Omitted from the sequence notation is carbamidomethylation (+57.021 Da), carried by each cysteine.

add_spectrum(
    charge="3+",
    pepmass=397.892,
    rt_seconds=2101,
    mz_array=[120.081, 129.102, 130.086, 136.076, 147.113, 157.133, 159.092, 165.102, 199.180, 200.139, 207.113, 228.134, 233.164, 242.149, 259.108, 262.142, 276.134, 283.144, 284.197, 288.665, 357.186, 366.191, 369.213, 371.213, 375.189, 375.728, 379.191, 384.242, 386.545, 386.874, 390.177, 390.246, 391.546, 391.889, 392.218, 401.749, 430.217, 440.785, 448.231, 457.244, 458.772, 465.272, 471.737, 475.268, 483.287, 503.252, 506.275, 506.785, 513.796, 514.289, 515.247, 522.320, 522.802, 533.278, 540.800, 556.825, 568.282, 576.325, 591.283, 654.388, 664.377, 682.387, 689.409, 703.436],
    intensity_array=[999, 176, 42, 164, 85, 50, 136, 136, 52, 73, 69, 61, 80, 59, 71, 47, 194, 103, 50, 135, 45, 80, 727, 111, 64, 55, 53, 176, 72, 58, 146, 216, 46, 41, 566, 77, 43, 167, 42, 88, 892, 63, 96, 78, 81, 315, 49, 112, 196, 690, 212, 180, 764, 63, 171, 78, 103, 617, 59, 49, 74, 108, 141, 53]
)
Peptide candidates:
1. FQNLLWSRK | firm, 99%
Molecular formula: C56H86N16O13 | Calculated mass: 1190.6560 Da | Measured neutral mass: 1190.654 Da
Marked peaks: imm(F) (120.08); y1-H2O (129.10); y1-NH3 (130.09); y1 (147.11); imm(W) (159.09); NL-CO internal (200.14); NL internal (228.13); b2-NH3 (259.11); b2 (276.13); y4 2+ (288.67); b3 (390.18); y3 (390.25); precursor-H2O 3+ (391.89); precursor-NH3 3+ (392.22); y6 2+ (401.75); WSR internal (430.22); y7 2+ (458.77); y8-H2O 2+ (513.80); y8-NH3 2+ (514.29); y8 2+ (522.80); y4 (576.33); y5 (689.41)

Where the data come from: Fragmentation = HCD. Material: synthetic peptides.